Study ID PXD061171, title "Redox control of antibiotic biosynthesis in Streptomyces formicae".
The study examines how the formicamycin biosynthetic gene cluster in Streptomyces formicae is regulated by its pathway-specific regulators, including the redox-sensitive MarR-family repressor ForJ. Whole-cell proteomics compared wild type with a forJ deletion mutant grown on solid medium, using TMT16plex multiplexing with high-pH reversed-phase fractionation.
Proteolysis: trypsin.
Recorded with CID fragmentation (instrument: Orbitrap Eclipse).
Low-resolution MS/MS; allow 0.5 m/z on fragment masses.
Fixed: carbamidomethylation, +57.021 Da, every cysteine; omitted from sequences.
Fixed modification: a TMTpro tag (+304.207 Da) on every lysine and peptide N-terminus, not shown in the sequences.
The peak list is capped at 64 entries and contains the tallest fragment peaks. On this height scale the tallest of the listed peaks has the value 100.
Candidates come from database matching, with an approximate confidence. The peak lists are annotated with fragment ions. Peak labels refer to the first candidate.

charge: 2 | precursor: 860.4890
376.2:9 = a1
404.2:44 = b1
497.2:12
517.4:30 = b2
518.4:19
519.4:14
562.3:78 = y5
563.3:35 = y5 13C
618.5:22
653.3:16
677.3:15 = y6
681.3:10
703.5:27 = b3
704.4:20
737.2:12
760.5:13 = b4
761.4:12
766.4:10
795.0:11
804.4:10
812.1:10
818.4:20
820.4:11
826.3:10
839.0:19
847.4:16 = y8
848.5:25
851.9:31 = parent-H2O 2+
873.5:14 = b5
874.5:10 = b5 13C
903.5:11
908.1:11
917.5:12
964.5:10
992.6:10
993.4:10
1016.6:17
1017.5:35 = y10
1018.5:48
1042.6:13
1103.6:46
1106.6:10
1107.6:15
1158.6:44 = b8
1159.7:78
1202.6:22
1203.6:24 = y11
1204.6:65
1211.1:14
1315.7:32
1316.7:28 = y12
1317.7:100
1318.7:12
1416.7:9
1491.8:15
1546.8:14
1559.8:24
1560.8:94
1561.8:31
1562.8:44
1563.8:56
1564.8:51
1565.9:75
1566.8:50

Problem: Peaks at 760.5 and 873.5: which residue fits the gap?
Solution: Gap: 113.0 | Match: leucine or isoleucine (L/I) | Residue mass: 113.1

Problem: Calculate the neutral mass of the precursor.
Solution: 1718.963 Da = 2 × (m/z − 1.00728).

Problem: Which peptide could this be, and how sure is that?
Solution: VLWGIGIDANTTR
Reliability: confident